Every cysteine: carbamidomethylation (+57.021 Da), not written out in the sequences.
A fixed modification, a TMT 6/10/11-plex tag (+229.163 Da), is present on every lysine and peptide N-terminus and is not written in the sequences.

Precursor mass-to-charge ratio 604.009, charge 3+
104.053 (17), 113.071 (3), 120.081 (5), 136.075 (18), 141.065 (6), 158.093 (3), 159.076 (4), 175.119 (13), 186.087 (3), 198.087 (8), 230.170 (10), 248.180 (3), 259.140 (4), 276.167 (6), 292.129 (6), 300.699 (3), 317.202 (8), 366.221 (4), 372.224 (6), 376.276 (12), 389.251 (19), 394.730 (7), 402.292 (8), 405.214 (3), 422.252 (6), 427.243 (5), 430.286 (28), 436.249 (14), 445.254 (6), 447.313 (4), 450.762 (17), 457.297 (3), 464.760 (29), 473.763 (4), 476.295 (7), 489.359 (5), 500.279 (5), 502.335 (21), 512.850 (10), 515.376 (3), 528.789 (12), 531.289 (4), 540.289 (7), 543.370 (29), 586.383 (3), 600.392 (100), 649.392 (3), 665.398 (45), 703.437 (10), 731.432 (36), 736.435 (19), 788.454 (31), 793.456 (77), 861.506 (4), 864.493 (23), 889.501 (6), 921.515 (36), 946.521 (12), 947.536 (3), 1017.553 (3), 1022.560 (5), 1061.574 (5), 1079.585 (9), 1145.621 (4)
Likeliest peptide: SIIGMGTGAGAYILTR (confidence 99%)
Modified residues: only the fixed ones; Calculated monoisotopic mass: 1809.0021 Da; Bonds covered: 15 of 15; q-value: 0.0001; Source protein: N-myc downstream-regulated gene 1 protein (NDRG1, A0ABI7WCY6); Position in protein: 133-148; Protein's organism: Felis catus; Measured neutral mass: 1809.005 Da
Ions assigned: imm(M) (104.053), imm(Y) (136.075), internal-GT-H2O (141.065), y1-NH3 (158.093), internal-GT (159.076), y1 (175.119), internal-GAG (186.087), cleaved tag (230.170), y2-NH3 (259.140), y2 (276.167), internal-GAY (292.129), b1 (317.202), y3-NH3 (372.224), y3 (389.251), a2 (402.292), internal-GAYI (405.214), b2 (430.286), y4 (502.335), a3 (515.376), y11-H2O++ (531.289), b3 (543.370), b4 (600.392), y5 (665.398), a5 (703.437), b5 (731.432), y6 (736.435), b6 (788.454), y7 (793.456), a7 (861.506), y8 (864.493), b7 (889.501), y9 (921.515), b8 (946.521), b9 (1017.553), y10 (1022.560), y11-H2O (1061.574), y11 (1079.585), b11 (1145.621)

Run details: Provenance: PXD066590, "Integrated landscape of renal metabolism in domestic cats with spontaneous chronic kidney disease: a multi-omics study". Sample organism: Felis catus. Sample conditions: material: kidney medulla. Proteolysis: trypsin. What were the spectra measured on? Orbitrap Fusion Lumos.